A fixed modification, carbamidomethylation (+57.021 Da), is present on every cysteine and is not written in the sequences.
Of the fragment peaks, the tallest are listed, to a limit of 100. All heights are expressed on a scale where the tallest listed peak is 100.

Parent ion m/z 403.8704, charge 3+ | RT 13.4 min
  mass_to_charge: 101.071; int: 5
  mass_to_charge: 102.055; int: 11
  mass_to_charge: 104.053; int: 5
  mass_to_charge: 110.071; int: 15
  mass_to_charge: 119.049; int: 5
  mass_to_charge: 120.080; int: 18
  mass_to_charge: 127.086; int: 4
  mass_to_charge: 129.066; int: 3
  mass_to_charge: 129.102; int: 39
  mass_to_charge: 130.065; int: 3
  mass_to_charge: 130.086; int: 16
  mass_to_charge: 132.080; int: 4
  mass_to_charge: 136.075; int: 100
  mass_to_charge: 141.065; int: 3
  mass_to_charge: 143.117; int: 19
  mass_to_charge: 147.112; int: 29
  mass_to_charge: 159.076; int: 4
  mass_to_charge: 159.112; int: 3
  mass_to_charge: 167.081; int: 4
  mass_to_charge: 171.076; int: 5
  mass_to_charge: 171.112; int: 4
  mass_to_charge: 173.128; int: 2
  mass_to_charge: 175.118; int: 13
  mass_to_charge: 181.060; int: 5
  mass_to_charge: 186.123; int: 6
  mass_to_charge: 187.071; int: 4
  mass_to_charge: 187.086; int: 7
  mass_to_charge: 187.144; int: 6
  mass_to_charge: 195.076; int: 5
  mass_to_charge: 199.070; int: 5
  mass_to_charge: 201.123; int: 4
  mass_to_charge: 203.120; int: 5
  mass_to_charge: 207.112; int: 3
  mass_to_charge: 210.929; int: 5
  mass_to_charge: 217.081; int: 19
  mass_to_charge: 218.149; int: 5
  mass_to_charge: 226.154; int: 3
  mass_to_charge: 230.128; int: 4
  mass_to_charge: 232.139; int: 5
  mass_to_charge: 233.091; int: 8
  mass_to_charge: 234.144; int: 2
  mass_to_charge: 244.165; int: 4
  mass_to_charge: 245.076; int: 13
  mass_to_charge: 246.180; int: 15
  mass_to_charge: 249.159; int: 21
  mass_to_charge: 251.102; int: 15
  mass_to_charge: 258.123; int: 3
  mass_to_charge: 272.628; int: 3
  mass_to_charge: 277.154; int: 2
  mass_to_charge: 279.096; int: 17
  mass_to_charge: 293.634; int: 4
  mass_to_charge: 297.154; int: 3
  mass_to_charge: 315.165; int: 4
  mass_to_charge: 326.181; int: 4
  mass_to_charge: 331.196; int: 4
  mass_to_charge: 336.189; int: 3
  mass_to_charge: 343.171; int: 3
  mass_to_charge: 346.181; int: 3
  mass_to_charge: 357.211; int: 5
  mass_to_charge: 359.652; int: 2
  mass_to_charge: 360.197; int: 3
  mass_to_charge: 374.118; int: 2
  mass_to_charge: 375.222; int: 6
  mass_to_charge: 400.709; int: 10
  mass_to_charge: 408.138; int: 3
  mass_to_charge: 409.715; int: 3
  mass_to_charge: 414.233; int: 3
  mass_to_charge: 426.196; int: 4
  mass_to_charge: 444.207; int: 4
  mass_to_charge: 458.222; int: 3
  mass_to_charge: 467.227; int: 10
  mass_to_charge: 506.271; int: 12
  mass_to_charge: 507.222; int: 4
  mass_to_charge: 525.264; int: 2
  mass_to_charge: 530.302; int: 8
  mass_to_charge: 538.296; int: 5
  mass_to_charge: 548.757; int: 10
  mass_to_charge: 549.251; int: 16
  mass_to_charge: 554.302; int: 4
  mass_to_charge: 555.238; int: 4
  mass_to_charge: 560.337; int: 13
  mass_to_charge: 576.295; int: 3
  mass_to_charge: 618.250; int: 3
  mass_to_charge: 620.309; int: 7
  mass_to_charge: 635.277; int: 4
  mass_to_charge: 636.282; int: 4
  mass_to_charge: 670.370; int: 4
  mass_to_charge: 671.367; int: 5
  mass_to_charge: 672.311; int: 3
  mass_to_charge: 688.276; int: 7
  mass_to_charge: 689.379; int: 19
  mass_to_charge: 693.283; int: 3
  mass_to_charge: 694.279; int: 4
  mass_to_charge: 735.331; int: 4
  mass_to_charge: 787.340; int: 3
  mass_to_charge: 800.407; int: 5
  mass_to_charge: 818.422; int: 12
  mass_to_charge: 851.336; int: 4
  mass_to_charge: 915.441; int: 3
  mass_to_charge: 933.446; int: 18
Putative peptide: LYDEEGKEVK
ID confidence: confident
Elemental formula: C53H84N12O20
Monoisotopic mass: 1208.5925 Da
Explained intensity: 48%
Bond coverage: 8 of 9
Order taken from the database: G6-K7
Fragment annotation: immonium E at 102.055, y1-H2O at 129.102, y1-NH3 at 130.086, immonium Y at 136.075, y1 at 147.112, y2 at 246.180, a2 at 249.159, b2 at 277.154, internal-EGK-H2O at 297.154, internal-EGK at 315.165, y6-H2O++ at 336.189, y3-H2O at 357.211, internal-DEE at 374.118, y3 at 375.222, y7-H2O++ at 400.709, internal-YDE at 408.138, y7++ at 409.715, internal-GKEV at 414.233, internal-EEGK at 444.207, y8-H2O++ at 458.222, y8++ at 467.227, y9++ at 548.757, y5 at 560.337, y6-H2O at 671.367, y6 at 689.379, y7-H2O at 800.407, y7 at 818.422, y8-H2O at 915.441, y8 at 933.446

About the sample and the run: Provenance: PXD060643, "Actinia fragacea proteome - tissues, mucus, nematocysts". The material is from Actinia fragacea. The sample: extract: SDT buffer protein extract, trypsin digest. The digestion used trypsin. Acquisition: HCD on Q Exactive HF.